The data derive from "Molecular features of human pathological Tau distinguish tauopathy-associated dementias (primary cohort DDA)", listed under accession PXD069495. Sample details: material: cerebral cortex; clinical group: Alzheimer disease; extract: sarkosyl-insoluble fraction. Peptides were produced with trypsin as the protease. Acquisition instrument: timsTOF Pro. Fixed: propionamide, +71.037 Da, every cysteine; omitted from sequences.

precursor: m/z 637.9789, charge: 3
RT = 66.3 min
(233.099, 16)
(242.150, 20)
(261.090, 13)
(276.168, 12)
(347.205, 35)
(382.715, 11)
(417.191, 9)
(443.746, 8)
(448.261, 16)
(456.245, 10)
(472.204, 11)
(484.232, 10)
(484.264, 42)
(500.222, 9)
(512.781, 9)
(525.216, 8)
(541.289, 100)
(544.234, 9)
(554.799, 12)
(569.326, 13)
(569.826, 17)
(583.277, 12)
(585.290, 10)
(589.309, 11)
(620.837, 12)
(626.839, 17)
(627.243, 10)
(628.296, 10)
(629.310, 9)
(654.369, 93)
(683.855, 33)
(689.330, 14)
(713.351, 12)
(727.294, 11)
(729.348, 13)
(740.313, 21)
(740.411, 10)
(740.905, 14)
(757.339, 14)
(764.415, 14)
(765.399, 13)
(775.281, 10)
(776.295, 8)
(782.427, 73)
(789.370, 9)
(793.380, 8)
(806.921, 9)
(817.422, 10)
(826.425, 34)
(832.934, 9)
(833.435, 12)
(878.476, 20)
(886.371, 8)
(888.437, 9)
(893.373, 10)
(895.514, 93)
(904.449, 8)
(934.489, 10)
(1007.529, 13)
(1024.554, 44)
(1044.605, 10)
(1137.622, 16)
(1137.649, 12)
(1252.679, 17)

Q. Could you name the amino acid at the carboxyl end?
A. Arginine, written R.

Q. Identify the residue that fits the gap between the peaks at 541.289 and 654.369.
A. With a residue mass of 113.084, leucine or isoleucine (L/I) matches the gap of 113.080.

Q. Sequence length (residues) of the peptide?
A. 17 residues.

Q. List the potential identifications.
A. {"MEGDLNDLELQLGHATR": 0.99}

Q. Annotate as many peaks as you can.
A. 233.099: a2, 242.150: int. LQ, 261.090: b2, 276.168: y2, 347.205: y3, 382.715: y7-H2O++, 448.261: y8++, 456.245: int. LNDL, 472.204: int. NDLE, 484.264: y4, 512.781: y9++, 541.289: y5, 569.326: y10++, 569.826: y10++ 13C, 626.839: y11++, 654.369: y6, 683.855: y12++, 740.411: y13++, 764.415: y7-H2O, 765.399: y7-NH3, 782.427: y7, 817.422: y15-H2O++, 826.425: y15++, 878.476: y8-NH3, 895.514: y8, 1007.529: y9-NH3, 1024.554: y9, 1137.649: y10, 1252.679: y11

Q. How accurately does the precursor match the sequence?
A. Compared with the calculated m/z (637.9792), the error amounts to -0.4 ppm.